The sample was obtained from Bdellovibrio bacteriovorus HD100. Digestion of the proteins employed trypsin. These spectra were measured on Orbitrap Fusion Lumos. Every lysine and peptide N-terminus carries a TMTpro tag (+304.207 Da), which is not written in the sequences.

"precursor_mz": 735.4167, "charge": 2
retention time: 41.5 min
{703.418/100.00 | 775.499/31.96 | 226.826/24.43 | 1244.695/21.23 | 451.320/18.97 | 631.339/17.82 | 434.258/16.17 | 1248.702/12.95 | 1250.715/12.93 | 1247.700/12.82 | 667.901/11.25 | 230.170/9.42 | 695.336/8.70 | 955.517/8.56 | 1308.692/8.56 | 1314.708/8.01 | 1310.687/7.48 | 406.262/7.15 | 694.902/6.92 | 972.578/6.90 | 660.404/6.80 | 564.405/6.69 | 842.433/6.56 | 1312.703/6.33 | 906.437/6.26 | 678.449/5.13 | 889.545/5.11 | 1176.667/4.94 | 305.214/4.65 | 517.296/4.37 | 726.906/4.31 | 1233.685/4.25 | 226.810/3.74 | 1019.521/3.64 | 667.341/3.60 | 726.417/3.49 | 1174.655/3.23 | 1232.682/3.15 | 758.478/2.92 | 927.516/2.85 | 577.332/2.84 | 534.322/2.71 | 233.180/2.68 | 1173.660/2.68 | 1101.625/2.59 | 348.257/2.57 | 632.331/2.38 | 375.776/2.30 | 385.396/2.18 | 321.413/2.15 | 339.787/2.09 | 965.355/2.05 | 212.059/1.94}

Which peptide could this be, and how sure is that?
EM[Oxidation]NPNIK [99%]

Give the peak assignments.
305.214 → intact tag
406.262 → a1
434.258 → b1
451.320 → y1
517.296 → b2-CH4SO
564.405 → y2
631.339 → b3-CH4SO
667.341 → a3
678.449 → y3
695.336 → b3
703.418 → precursor-CH4SO++
726.417 → precursor-H2O++
726.906 → precursor-NH3++
758.478 → y4-NH3
775.499 → y4
842.433 → b5-CH4SO
889.545 → y5
906.437 → b5
955.517 → b6-CH4SO
972.578 → y6-CH4SO
1019.521 → b6

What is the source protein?
Cystathionine beta-synthase (Bd3796, Q6MGX3), residues 195 to 201.